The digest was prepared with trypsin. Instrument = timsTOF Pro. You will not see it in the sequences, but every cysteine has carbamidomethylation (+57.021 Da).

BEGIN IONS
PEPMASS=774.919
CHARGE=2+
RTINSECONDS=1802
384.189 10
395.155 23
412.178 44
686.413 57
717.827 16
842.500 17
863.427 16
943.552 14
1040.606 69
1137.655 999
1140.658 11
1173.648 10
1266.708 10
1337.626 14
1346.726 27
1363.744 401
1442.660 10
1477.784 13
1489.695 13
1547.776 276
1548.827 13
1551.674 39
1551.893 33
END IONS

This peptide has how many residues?
Number of residues: 15.

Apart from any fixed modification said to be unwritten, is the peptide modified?
No.

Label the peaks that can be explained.
b4-NH3 (395.155), b4 (412.178), y6 (686.413), y8 (842.500), b9 (863.427), y9 (943.552), y10 (1040.606), y11 (1137.655), y12 (1266.708), y13-NH3 (1346.726), y13 (1363.744), y14 (1477.784), p (1548.827)

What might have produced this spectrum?
ANPEPPTGVPSLLTR
Certainty: 99%

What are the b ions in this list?
b4 and b9.